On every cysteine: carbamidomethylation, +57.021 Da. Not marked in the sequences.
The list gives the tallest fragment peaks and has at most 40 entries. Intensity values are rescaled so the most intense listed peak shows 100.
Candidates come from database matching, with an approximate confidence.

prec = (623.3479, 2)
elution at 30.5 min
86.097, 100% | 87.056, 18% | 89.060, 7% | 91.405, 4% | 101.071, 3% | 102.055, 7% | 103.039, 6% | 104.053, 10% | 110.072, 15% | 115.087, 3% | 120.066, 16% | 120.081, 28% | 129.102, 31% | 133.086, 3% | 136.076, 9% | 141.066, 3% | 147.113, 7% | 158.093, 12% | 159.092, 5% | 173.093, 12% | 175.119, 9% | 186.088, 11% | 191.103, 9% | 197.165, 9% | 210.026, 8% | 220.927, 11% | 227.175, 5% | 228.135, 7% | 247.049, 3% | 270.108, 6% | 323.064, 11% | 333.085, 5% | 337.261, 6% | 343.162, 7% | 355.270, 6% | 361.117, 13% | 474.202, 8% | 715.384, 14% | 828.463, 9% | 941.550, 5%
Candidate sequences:
1) KLIMNDLLNAT (99%)
Modifications: none; Chemical formula: C54H96N14O17S; Intensity explained: 60%; Backbone bonds with an ion: 6 of 10; Termini: one end was not made by the enzyme
Assigned peaks: 86.097 imm(L/I); 87.056 imm(N); 102.055 y1-H2O; 104.053 imm(M); 120.066 y1; 158.093 int. NA-CO; 173.093 y2-H2O; 186.088 int. NA; 191.103 y2; 227.175 int. LI; 228.135 int. LN; 337.261 b3-H2O; 343.162 int. NDL; 355.270 b3; 361.117 int. MND; 474.202 int. IMND; 715.384 b6; 828.463 b7; 941.550 b8

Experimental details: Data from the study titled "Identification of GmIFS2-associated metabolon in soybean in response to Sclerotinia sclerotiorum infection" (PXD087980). The biological material was derived from Glycine max. The study looks for proteins that associate with soybean isoflavone synthase 2 (GmIFS2) in stems infected with Sclerotinia sclerotiorum, to characterise the isoflavonoid metabolon linked to glyceollin biosynthesis. GmIFS2-YFP transgenic plants were pulled down with anti-GFP beads and compared with wild-type extracts spiked with recombinant YFP, with three biological replicates per group. Sample details: strain: Williams 82; material: stem; genotype: GmIFS2-YFP transgenic; treatment: Sclerotinia sclerotiorum infection; extract: anti-GFP co-immunoprecipitation. Digestion protease: trypsin. Data acquired on Q Exactive.